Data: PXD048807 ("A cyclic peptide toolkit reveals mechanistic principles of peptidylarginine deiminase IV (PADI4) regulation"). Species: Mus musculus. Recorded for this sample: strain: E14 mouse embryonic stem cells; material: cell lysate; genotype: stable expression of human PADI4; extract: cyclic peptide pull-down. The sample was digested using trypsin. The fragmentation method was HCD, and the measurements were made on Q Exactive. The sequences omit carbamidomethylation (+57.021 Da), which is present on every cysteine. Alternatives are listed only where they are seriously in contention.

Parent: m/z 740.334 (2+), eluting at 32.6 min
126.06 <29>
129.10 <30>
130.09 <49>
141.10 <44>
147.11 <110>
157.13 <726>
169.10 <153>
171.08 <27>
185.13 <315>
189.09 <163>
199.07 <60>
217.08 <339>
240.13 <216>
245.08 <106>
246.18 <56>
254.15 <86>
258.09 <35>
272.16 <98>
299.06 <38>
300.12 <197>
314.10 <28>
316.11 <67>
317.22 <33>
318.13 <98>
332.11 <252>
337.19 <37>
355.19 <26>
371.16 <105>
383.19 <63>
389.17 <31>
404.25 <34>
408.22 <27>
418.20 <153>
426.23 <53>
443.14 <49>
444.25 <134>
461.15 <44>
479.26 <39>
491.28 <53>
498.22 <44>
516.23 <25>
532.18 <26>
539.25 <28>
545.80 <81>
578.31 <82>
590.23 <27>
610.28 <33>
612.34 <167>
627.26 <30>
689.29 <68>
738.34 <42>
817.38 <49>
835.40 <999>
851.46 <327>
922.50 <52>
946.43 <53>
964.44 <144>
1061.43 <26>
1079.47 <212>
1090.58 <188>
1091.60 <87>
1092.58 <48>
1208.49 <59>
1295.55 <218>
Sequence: ALSEDEPCSSSAVK [99%]
Modifications: only the fixed ones | Matched intensity: 57% | Source protein: E3 ubiquitin-protein ligase UHRF1 (Uhrf1, Q8VDF2) | Position in protein: 159-172 | Species: Mus musculus | Precursor neutral mass: 1478.653 Da | Stretches of unproven order: A1-L2
Peak assignments:
129.10 y1-H2O
130.09 y1-NH3
147.11 y1
157.13 a2
185.13 b2
245.08 internal-ED
246.18 y2
254.15 b3-H2O
258.09 internal-PC
272.16 b3
314.10 internal-SED-H2O
317.22 y3
332.11 internal-SED
383.19 b4-H2O
404.25 y4
418.20 y8++
461.15 internal-SEDE
491.28 y5
498.22 b5-H2O
516.23 b5
578.31 y6
590.23 internal-PCSSSA
627.26 b6-H2O
738.34 y7
817.38 y8-H2O
835.40 y8
946.43 y9-H2O
964.44 y9
1079.47 y10
1295.55 y12
Probable co-eluting peptide: SETAPAAPAAPAPAEK [z=2] - b2 217.08, b3 318.13, b4 389.17, y4 444.25, y6 612.34, y9 851.46, y10 922.50, y12 1090.58